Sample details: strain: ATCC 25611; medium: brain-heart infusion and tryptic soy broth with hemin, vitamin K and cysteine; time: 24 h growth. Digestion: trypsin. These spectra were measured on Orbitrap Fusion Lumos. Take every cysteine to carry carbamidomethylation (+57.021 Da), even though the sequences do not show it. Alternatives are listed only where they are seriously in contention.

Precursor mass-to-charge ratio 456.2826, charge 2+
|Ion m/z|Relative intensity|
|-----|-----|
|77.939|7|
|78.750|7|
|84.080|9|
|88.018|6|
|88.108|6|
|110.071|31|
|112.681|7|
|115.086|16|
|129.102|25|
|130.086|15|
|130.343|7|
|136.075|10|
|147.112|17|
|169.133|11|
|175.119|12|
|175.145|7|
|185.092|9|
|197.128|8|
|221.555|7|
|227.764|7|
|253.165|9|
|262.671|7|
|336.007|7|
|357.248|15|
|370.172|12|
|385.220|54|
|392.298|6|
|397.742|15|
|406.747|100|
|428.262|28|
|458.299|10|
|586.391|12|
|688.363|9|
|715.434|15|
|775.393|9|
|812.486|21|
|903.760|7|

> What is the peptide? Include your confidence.
VPEKTPIK - 0.99

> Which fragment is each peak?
{"y7++": 406.747, "y1-H2O": 129.102, "y7": 812.486, "y1": 147.112, "y6": 715.434, "y1-NH3": 130.086, "y7-H2O++": 397.742, "y3": 357.248, "y5": 586.391, "a2": 169.133, "y4": 458.299, "Imm-K-NH3": 84.080, "b2": 197.128}

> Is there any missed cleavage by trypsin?
1 in total, after K4.

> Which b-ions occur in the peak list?
b2.